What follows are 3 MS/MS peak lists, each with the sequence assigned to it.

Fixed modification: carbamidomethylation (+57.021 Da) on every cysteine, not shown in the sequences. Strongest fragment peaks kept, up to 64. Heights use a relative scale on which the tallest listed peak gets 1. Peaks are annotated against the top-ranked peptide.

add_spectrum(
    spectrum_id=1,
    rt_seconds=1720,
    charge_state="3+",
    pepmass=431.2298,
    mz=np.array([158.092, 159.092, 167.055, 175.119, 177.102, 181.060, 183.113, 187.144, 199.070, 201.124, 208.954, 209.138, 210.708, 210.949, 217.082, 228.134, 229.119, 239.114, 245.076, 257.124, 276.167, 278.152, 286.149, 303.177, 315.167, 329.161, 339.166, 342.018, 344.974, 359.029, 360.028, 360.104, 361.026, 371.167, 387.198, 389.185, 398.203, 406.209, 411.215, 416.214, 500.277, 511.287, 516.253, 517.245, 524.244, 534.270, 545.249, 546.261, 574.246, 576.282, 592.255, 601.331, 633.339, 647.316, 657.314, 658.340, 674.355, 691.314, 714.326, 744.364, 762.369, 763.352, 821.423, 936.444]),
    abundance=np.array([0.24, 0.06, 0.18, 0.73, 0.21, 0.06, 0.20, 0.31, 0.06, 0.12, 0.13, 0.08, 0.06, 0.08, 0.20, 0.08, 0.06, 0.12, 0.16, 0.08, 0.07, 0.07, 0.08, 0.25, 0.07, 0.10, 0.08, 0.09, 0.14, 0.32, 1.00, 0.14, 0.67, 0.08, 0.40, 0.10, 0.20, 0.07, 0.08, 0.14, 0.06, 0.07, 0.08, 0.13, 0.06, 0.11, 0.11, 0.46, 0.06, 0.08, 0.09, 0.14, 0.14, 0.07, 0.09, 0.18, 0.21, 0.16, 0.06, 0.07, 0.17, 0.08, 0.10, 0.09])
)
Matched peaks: 278.152 [y2+ +MK]; 406.209 [y3+ +Q]; 534.270 [y4+ +Q]; 633.339 [y5+ +V]; 762.369 [y6+ +E]; 315.167 [b3+ +KAD]; 416.214 [b4+ +T]; 658.340 [b6+ +IE]; 389.185 [y3-NH3+]; 517.245 [y4-NH3+]; 744.364 [y6-H2O+]; 183.113 [b2-NH3+]; 398.203 [b4-H2O+]; 511.287 [b5-H2O+]
Suggested sequence: KADTIEVQQMK via the M+1 peak, probability 0.99

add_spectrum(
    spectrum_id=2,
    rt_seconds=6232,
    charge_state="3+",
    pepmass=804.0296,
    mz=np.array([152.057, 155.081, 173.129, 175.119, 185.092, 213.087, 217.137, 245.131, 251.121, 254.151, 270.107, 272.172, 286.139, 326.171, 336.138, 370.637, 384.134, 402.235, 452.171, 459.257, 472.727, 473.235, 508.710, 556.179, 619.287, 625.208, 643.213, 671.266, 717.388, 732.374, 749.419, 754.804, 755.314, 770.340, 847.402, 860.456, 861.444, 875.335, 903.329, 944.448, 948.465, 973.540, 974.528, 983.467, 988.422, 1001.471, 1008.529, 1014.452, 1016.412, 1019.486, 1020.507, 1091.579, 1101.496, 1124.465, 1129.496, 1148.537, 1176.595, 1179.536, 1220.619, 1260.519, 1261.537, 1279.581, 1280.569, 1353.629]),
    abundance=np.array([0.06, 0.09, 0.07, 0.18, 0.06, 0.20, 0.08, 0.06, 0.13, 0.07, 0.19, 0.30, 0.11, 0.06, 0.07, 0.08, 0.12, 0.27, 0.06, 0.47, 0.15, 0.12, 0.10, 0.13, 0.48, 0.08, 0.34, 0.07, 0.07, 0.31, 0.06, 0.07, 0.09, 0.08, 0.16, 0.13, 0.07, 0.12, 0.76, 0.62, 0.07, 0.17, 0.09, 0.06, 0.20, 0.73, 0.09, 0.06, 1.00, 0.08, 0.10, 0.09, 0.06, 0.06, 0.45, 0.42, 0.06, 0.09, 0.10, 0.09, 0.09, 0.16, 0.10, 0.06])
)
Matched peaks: 402.235 [y4+]; 459.257 [y5+ +G]; 619.287 [y6+ +C]; 732.374 [y7+ +I]; 847.402 [y8+ +D]; 944.448 [y9+ +P]; 472.727 [y9++]; 1001.471 [y10+ +G]; 1148.537 [y11+ +F]; 1279.581 [y12+ +M]; 384.134 [b3+ +DMH]; 556.179 [b5+ +GD]; 643.213 [b6+ +S]; 370.637 [b7++ +P]; 903.329 [b8+ +Y]; 452.171 [b8++]; 1016.412 [b9+ +L]; 508.710 [b9++]; 1129.496 [b10+ +I]; 983.467 [y10-H2O+]; 625.208 [b6-H2O+]; 875.335 [a8+]; 988.422 [a9+]; 1101.496 [a10+]; 155.081 [int GP]; 185.092 [int SP]; 213.087 [int PD]; 217.137 [int IM-CO]; 245.131 [int IM]; 270.107 [int GPD]; 326.171 [int PDI]; 336.138 [int MFG]
Suggested sequence: DMHGDSPYLIMFGPDICGPGTK via the M+2 peak, probability 0.99

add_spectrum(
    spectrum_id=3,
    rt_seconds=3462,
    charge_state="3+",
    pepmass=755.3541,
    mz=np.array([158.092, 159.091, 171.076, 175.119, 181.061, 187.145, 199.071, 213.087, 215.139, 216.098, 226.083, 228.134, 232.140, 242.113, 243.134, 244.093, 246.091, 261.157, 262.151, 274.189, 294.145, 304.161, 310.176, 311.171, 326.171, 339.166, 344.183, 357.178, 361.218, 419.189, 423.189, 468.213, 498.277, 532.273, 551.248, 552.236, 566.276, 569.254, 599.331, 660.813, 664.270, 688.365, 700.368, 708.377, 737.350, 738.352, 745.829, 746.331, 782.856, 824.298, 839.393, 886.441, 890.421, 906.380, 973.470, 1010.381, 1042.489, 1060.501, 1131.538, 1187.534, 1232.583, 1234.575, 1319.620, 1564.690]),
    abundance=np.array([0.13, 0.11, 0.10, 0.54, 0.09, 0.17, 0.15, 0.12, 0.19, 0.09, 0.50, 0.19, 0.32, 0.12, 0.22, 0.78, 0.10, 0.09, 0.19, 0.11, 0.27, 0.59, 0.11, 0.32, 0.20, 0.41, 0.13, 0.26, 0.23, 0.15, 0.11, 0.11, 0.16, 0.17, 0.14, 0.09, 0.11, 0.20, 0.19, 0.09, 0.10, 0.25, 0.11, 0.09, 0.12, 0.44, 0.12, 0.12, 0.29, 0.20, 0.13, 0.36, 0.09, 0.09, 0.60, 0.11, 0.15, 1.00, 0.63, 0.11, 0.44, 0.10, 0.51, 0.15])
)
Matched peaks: 175.119 [y1+ +R]; 274.189 [y2+ +V]; 361.218 [y3+ +S]; 498.277 [y4+ +H]; 599.331 [y5+ +T]; 700.368 [y6+ +T]; 886.441 [y8+ +EG]; 244.093 [b2+ +EN]; 357.178 [b3+ +L]; 1564.690 [b16+]; 158.092 [y1-NH3+]; 226.083 [b2-H2O+]; 339.166 [b3-H2O+]; 468.213 [b4-H2O+]; 216.098 [a2+]; 246.091 [int GGM]
Suggested sequence: ENLEAFGGMSLASAEGTTHSVR, probability 0.90

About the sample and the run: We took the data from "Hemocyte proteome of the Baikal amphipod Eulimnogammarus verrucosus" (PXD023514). Hemocyte protein extracted in Tris buffer with PMSF and protease inhibitors (with or without 0.2% SDS), TCA/acetone precipitation, trypsin digestion, ZipTip desalting, 120 min LC gradient on Q Exactive Orbitrap. Sample details: organism: Eulimnogammarus verrucosus; material: hemocytes. Digest: trypsin. These spectra were measured on Q Exactive.